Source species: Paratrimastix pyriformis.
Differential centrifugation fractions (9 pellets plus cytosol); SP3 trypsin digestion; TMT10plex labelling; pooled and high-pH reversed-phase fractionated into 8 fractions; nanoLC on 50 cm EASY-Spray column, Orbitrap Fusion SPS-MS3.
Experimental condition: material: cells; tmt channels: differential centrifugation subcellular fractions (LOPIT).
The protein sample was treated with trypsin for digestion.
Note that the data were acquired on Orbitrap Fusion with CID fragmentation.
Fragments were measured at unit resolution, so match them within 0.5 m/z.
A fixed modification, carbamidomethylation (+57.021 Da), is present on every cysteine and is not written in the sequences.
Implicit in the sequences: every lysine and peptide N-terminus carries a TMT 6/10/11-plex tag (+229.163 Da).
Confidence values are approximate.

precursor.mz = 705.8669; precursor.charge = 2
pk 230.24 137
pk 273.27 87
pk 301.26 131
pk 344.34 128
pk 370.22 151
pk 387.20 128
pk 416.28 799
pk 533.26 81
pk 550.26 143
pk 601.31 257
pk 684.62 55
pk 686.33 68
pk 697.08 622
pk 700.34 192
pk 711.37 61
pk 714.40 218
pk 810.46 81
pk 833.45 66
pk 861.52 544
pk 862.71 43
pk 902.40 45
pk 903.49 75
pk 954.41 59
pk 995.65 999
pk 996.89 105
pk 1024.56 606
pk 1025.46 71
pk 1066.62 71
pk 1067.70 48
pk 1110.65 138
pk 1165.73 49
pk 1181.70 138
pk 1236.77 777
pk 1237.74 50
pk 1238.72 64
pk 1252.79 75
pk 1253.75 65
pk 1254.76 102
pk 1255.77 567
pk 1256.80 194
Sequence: ADGQLFYPDR
Estimated confidence: 99%
PTMs: only the fixed ones | Elemental formula: C61[13C]4H96N15[15N]O19 | Theoretical neutral mass: 1409.7142 Da | Precursor error: +3.6 ppm | Intensity explained: 72% | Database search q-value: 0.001
Peak labels: {"y3": 387.20, "y4": 550.26, "y6": 810.46, "y8": 995.65, "y9": 1110.65, "b1": 301.26, "b2": 416.28, "b4": 601.31, "b5": 714.40, "b6": 861.52, "b7": 1024.56, "b9": 1236.77, "y3-NH3": 370.22, "y4-NH3": 533.26, "a1": 273.27, "a6": 833.45, "parent-H2O^2": 697.08, "b6+i": 862.71, "b7+i": 1025.46, "b9+i": 1237.74}